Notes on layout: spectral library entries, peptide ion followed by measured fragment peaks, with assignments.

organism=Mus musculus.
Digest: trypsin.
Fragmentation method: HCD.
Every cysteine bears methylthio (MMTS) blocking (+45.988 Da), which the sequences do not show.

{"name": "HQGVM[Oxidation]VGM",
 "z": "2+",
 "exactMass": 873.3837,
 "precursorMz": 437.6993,
 "peaks": [
  {"moz": 72.081, "I": 677, "assignment": "Imm-V"},
  {"moz": 74.061, "I": 55},
  {"moz": 86.097, "I": 215},
  {"moz": 104.053, "I": 236, "assignment": "Imm-M"},
  {"moz": 110.071, "I": 166, "assignment": "Imm-H"},
  {"moz": 113.071, "I": 134},
  {"moz": 116.071, "I": 91},
  {"moz": 129.102, "I": 58, "assignment": "internal GV-CO"},
  {"moz": 133.032, "I": 85},
  {"moz": 145.097, "I": 117},
  {"moz": 147.113, "I": 80},
  {"moz": 150.058, "I": 712, "assignment": "y(1)"},
  {"moz": 157.097, "I": 70, "assignment": "internal GV"},
  {"moz": 159.076, "I": 200},
  {"moz": 161.074, "I": 145},
  {"moz": 166.053, "I": 89},
  {"moz": 173.092, "I": 56},
  {"moz": 185.092, "I": 61},
  {"moz": 197.613, "I": 91},
  {"moz": 207.080, "I": 583, "assignment": "y(2)"},
  {"moz": 211.611, "I": 89, "assignment": "b(4)^2"},
  {"moz": 223.074, "I": 86},
  {"moz": 266.124, "I": 215, "assignment": "b(2)"},
  {"moz": 285.128, "I": 999, "assignment": "b(5)^2"},
  {"moz": 288.666, "I": 97},
  {"moz": 303.305, "I": 68},
  {"moz": 306.148, "I": 59, "assignment": "y(3)"},
  {"moz": 320.665, "I": 63},
  {"moz": 323.146, "I": 58, "assignment": "b(3)"},
  {"moz": 334.662, "I": 54, "assignment": "b(6)^2"},
  {"moz": 394.219, "I": 61, "assignment": "a(4)"},
  {"moz": 405.700, "I": 58, "assignment": "precursor-CH4SO^2"},
  {"moz": 422.214, "I": 610, "assignment": "b(4)"},
  {"moz": 456.318, "I": 65},
  {"moz": 496.214, "I": 83},
  {"moz": 505.249, "I": 80, "assignment": "b(5)-CH4SO"},
  {"moz": 569.250, "I": 616, "assignment": "b(5)"},
  {"moz": 640.323, "I": 74, "assignment": "a(6)"},
  {"moz": 668.317, "I": 76, "assignment": "b(6)"},
  {"moz": 725.340, "I": 77, "assignment": "b(7)"}
]}
Estimated confidence: almost certain, 99%

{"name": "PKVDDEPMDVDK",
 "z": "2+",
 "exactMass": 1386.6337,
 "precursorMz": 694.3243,
 "peaks": [
  {"moz": 147.113, "I": 305, "assignment": "y(1)"},
  {"moz": 175.119, "I": 166},
  {"moz": 178.222, "I": 120},
  {"moz": 226.155, "I": 481, "assignment": "b(2)"},
  {"moz": 245.128, "I": 262},
  {"moz": 251.150, "I": 452},
  {"moz": 262.139, "I": 454, "assignment": "y(2)"},
  {"moz": 302.135, "I": 207},
  {"moz": 316.166, "I": 339},
  {"moz": 320.124, "I": 228},
  {"moz": 325.223, "I": 205, "assignment": "b(3)"},
  {"moz": 333.192, "I": 314},
  {"moz": 361.208, "I": 148, "assignment": "y(3)"},
  {"moz": 375.224, "I": 130},
  {"moz": 393.248, "I": 138},
  {"moz": 416.229, "I": 176},
  {"moz": 444.224, "I": 999},
  {"moz": 449.203, "I": 230},
  {"moz": 555.277, "I": 117, "assignment": "b(5)"},
  {"moz": 557.309, "I": 185},
  {"moz": 558.222, "I": 117, "assignment": "internal PMDVD"},
  {"moz": 566.310, "I": 230},
  {"moz": 579.309, "I": 155},
  {"moz": 581.284, "I": 149},
  {"moz": 583.333, "I": 128},
  {"moz": 596.316, "I": 221},
  {"moz": 645.796, "I": 396, "assignment": "y(11)^2"},
  {"moz": 650.397, "I": 143},
  {"moz": 666.372, "I": 369},
  {"moz": 677.396, "I": 314},
  {"moz": 684.320, "I": 137, "assignment": "b(6)"},
  {"moz": 685.321, "I": 145, "assignment": "precursor-H2O^2"},
  {"moz": 704.328, "I": 367, "assignment": "y(6)"},
  {"moz": 833.375, "I": 195, "assignment": "y(7)"},
  {"moz": 881.894, "I": 110},
  {"moz": 948.396, "I": 226, "assignment": "y(8)"},
  {"moz": 1027.438, "I": 200, "assignment": "b(9)"},
  {"moz": 1063.424, "I": 560, "assignment": "y(9)"},
  {"moz": 1126.494, "I": 141},
  {"moz": 1162.493, "I": 809, "assignment": "y(10)"}
]}
Estimated confidence: almost certain, 99%